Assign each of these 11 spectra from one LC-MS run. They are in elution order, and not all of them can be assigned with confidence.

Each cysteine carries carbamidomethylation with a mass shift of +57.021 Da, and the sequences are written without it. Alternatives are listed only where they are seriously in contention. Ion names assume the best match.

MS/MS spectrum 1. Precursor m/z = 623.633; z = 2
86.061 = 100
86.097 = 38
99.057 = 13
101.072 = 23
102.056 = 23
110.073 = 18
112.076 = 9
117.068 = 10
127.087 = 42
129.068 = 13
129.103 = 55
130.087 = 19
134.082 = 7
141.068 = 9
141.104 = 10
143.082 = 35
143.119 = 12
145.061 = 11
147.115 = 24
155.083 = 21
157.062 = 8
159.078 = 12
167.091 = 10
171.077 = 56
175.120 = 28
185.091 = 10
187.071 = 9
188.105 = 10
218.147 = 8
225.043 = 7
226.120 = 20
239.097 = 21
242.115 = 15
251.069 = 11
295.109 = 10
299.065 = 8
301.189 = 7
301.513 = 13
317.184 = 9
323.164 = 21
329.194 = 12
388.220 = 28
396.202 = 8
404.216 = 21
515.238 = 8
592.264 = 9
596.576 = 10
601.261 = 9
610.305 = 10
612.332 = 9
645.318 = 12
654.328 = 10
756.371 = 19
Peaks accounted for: no ion series assigned
Best hit: no confident match

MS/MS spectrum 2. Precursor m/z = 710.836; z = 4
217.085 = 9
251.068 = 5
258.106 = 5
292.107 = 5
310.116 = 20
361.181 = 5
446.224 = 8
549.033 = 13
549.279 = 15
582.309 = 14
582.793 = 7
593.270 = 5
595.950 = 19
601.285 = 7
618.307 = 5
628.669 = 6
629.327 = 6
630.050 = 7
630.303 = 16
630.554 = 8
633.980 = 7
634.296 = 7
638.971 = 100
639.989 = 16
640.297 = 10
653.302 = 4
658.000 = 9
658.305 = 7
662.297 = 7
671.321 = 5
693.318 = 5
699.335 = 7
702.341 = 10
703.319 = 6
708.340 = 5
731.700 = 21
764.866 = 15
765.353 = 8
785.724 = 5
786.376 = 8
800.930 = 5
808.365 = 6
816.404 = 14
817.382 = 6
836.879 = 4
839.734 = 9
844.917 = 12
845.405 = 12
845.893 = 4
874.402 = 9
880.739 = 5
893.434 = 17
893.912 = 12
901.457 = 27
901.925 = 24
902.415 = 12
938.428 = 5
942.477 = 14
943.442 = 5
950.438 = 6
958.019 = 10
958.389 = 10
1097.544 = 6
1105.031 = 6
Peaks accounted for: no ion series assigned
Best hit: unassigned

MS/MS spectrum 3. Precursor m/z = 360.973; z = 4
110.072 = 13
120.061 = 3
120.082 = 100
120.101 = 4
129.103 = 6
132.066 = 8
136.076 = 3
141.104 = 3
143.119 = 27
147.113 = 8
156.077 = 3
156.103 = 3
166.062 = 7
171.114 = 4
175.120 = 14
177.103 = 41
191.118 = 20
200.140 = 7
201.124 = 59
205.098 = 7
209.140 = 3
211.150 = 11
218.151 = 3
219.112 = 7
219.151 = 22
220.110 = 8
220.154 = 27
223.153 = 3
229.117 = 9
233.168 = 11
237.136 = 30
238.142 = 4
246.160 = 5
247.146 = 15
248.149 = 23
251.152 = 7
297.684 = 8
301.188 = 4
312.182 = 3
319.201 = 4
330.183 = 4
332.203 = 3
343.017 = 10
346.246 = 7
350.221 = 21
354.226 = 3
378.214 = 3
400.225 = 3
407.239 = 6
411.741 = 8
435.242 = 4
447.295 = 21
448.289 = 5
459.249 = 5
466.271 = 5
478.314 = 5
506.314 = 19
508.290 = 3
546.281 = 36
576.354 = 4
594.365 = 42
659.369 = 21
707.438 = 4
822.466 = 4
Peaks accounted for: no ion series assigned
Best hit: no reliable match

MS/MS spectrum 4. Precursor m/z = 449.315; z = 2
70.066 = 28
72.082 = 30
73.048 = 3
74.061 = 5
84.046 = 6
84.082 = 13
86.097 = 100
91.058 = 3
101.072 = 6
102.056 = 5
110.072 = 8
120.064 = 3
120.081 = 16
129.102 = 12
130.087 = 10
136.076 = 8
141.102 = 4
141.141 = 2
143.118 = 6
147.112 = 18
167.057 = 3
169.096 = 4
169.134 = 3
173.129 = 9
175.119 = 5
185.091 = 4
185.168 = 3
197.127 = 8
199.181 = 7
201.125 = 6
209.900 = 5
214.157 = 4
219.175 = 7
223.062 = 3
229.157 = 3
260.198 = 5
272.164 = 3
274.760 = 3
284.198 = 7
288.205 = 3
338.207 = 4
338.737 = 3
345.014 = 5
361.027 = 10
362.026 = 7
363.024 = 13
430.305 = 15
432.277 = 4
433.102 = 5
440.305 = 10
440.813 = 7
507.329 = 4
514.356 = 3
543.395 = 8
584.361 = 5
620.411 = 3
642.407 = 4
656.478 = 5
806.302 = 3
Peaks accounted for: immonium L/I at 86.10; y1 at 147.11; y4 at 430.31; immonium K-NH3 at 84.08; y1-H2O at 129.10; y1-NH3 at 130.09; p-H2O++ at 440.31; y5 at 543.40; int. LIG at 284.20; a1 at 101.07; immonium Q-NH3 at 84.05; y2 at 260.20; y6 at 656.48; a2 at 214.16; b3-NH3 at 338.21; b5-H2O at 507.33; b6-H2O at 620.41
Best hit: QLLIGLLK, probability 85%
Formula: C43H80N10O10
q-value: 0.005
From protein: Syndetin (VPS50, Q96JG6)

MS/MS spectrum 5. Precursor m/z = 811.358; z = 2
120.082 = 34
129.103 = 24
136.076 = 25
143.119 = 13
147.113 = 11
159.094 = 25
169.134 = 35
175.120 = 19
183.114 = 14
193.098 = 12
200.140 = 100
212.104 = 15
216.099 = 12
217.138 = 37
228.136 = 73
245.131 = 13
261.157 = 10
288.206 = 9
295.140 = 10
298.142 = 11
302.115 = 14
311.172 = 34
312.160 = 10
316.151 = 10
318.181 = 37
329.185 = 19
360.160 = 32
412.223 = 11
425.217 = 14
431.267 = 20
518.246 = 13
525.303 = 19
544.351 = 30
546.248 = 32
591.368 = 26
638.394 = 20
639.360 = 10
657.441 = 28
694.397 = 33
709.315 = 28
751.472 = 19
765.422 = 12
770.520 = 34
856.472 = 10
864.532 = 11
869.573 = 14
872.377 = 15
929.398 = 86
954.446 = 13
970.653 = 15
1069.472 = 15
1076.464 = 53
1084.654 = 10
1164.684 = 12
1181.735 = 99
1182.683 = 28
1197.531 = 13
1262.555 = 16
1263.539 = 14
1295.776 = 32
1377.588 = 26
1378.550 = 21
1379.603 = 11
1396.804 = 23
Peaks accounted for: y8 at 929.40; b8 at 1076.46; a2 at 217.14; immonium F at 120.08; b3 at 360.16; b4 at 546.25; y6 at 709.32; y11 at 1377.59; immonium Y at 136.08; immonium W at 159.09; y1 at 175.12; y10 at 1262.56; y7 at 872.38; int. GGP at 212.10; a4 at 518.25; b2 at 245.13
Best hit: IMDWFGYYGGPCR, probability 99%
Formula: C75H100N18O19S2
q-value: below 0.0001
From protein: 4-hydroxy-2-oxoglutarate aldolase, mitochondrial (HOGA1, Q86XE5)

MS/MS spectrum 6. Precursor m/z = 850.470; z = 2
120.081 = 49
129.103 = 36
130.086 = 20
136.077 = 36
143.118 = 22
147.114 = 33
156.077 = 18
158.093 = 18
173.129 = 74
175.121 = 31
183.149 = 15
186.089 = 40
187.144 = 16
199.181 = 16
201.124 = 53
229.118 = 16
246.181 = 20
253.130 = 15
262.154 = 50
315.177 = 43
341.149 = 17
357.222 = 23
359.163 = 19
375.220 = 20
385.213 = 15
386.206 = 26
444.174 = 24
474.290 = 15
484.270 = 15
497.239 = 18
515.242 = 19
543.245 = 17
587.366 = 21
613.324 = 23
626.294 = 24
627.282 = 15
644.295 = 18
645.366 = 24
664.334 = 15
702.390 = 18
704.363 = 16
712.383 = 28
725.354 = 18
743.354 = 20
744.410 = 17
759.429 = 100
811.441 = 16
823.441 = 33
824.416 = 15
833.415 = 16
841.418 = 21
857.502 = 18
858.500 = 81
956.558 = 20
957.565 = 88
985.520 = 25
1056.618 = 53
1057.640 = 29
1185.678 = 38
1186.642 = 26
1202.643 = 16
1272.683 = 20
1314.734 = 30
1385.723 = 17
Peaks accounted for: y8 at 957.57; y7 at 858.50; y10 at 1185.68; y1-H2O at 129.10; y1 at 147.11; y11 at 1314.73; b3 at 386.21; y1-NH3 at 130.09; b6 at 743.35; b4 at 515.24; b6-H2O at 725.35; b4-H2O at 497.24; b12-NH3++ at 704.36; b7-H2O at 824.42
Best hit: KQEEIDVIQEVLEK, probability 50%

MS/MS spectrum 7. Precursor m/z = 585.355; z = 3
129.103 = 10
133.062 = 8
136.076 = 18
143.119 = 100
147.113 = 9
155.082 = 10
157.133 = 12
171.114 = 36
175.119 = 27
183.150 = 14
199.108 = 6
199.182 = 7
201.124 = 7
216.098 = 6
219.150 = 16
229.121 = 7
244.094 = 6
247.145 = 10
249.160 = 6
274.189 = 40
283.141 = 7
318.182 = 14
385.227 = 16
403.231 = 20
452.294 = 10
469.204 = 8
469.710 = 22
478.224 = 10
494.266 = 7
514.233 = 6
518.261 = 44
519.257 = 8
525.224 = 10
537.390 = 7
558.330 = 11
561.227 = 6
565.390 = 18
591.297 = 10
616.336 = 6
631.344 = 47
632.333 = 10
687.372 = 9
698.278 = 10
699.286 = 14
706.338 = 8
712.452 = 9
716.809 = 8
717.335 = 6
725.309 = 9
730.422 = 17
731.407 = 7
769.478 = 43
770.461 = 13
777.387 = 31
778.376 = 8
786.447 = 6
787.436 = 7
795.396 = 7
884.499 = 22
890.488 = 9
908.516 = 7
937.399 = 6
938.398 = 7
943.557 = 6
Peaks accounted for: no ion series assigned
Best hit: no confident match

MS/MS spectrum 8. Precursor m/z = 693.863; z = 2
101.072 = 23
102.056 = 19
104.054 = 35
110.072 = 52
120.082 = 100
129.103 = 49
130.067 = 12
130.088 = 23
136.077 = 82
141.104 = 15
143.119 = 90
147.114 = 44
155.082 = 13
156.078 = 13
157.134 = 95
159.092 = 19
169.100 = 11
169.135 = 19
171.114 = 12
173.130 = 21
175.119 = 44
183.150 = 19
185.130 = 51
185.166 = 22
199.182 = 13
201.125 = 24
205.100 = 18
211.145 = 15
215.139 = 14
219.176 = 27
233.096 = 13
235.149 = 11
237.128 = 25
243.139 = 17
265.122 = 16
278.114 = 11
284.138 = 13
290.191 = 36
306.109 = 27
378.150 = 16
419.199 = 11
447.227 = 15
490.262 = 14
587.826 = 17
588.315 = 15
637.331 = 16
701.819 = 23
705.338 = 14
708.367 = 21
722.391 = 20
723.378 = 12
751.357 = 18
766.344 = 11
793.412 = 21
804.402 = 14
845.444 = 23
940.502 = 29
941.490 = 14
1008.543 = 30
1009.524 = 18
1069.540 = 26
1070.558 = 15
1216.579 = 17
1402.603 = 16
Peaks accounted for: no ion series assigned
Best hit: not identified

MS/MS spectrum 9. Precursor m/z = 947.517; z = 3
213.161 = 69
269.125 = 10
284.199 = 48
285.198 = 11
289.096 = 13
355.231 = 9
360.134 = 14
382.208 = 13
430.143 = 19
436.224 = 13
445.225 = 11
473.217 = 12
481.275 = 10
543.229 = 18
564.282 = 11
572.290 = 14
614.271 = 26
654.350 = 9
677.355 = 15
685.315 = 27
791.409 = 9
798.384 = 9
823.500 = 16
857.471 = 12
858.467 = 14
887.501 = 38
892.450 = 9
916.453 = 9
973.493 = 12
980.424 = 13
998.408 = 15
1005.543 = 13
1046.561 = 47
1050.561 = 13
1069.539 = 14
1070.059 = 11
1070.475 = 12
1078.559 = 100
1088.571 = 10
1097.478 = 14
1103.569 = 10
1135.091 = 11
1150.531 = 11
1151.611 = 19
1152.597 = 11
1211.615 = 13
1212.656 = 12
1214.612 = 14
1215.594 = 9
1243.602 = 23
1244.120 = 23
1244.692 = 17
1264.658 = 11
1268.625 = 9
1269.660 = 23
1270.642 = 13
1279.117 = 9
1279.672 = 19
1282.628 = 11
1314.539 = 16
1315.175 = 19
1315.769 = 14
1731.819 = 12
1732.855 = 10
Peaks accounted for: y20++ at 1078.56; b2 at 213.16; b3 at 284.20; y8 at 887.50; y10 at 1151.61; y8-CH4SO at 823.50; y6 at 677.36; int. AAGC at 360.13; b6 at 572.29; int. AGC at 289.10; y4 at 436.22; y24-NH3++ at 1270.64; y9 at 1050.56; y18++ at 973.49; y20-NH3++ at 1070.06; y5 at 564.28; b4 at 355.23
Best hit: IVAAGCIPLTLGGDHTITYPILQAM[Oxidation]AK, probability 90%
Formula: C127H210N32O37S2
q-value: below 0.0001
From protein: Guanidino acid hydrolase, mitochondrial (AGMAT, Q9BSE5)

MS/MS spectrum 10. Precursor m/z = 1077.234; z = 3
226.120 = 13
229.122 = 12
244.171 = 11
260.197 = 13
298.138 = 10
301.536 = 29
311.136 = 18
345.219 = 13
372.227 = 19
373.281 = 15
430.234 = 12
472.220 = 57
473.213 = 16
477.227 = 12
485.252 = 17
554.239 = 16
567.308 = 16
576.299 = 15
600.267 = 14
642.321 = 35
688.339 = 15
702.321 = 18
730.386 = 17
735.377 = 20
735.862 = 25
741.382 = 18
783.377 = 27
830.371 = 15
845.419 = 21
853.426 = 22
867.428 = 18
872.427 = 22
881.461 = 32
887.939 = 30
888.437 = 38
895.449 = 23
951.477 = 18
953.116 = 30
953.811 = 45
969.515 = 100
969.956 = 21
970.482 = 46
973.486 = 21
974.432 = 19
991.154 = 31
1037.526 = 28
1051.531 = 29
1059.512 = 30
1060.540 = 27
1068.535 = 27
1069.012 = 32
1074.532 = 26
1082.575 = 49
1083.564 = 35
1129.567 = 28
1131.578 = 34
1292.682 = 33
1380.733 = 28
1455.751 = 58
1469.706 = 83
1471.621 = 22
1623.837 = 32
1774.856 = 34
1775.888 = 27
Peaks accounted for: b9 at 969.52; y12 at 1469.71; b4 at 472.22; b10 at 1082.58; y15++ M+1 at 888.44; b6 at 642.32; y15 at 1774.86; y15++ at 887.94; y9 at 1129.57; y18++ at 1074.53; y12++ at 735.38; b9-H2O at 951.48; b7 at 741.38; b9++ at 485.25; y3 at 373.28; y2 at 260.20
Best hit: RAEDGIVLDLPLYPAHPQDFHEVEDLIK, probability 90%
Formula: C147H225N37O45
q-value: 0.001
From protein: Phenazine biosynthesis-like domain-containing protein (PBLD, P30039)

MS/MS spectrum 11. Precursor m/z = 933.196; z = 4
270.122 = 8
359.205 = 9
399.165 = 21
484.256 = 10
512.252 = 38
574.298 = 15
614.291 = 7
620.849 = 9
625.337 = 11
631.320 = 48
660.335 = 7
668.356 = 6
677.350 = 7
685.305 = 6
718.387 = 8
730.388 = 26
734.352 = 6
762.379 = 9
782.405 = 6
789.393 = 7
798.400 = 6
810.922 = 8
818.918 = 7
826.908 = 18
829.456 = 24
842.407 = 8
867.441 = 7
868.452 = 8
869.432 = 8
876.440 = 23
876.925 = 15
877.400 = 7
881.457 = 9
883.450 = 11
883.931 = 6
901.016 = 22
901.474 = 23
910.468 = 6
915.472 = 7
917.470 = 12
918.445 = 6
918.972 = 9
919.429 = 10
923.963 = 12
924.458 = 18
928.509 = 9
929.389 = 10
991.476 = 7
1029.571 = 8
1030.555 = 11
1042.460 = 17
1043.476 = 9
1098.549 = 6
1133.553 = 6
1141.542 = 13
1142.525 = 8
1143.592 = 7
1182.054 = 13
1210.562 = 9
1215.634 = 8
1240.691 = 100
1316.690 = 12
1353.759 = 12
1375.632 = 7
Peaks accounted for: y7 at 631.32; y8 at 730.39; y9 at 829.46; y19-H2O++ at 924.46; b10 at 1042.46; y6 at 574.30; b11 at 1141.54; y14 at 1316.69; b12-H2O at 1210.56; y3 at 359.21; y11 at 1029.57; y13 at 1215.63; b13 at 1375.63; y18-NH3++ at 867.44; y7-NH3 at 614.29
Best hit: LGEPEDCAGIVSFLCSEDASYITGETVVVGGGTPSR, probability 90%
Formula: C158H249N41O59S2
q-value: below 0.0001
From protein: Dehydrogenase/reductase SDR family member 4 (DHRS4, Q9BTZ2)

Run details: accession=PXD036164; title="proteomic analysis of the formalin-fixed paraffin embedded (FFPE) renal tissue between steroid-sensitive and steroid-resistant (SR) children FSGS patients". Sampled organism(s): Homo sapiens. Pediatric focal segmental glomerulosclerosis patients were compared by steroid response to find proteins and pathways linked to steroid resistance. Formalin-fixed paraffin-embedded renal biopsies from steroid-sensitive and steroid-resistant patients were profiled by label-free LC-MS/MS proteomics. Peptides were produced with trypsin as the protease. MS2 spectra: HCD, acquired on Q Exactive HF.